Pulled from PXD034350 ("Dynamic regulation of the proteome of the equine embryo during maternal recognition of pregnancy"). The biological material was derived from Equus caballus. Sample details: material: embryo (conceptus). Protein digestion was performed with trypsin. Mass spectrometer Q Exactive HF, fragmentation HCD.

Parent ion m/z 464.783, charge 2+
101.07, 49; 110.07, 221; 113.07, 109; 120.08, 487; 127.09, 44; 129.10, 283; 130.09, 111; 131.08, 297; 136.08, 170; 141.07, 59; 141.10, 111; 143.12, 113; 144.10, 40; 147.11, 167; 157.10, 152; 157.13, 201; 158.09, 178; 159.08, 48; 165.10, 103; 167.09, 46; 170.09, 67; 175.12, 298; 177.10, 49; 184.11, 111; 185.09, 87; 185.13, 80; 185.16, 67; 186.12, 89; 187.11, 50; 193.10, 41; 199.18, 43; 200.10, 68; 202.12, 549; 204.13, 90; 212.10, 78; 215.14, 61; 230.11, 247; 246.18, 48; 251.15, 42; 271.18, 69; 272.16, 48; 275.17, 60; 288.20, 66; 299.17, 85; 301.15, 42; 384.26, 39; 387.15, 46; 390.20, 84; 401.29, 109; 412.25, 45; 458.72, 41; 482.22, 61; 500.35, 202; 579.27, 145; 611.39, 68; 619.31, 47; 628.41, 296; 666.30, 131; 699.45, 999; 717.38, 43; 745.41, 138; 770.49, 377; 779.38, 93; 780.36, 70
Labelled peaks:
m/z 101.07: immonium Q
m/z 131.08: a1+
m/z 158.09: y1-NH3+
m/z 159.08: b1+
m/z 175.12: y1+
m/z 200.10: internal-AQ
m/z 202.12: a2+
m/z 212.10: b2-H2O+
m/z 230.11: b2+
m/z 271.18: y2-NH3+
m/z 288.20: y2+
m/z 299.17: internal-AQV
m/z 301.15: b3+
m/z 384.26: y3-NH3+
m/z 401.29: y3+
m/z 412.25: internal-AQVL
m/z 500.35: y4+
m/z 611.39: y5-NH3+
m/z 628.41: y5+
m/z 699.45: y6+
m/z 770.49: y7+
Match: (cam)-TAAQVLIR (probable, 85%)
Modified residues: carbamidomethylation on the N-terminus | Formula: C40H73N13O12 | Monoisotopic mass: 927.5502 Da | Explained intensity: 49% | Cleavages seen: 7 of 7 | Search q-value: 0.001 | Measured neutral mass: 927.551 Da | Stretches of unproven order: none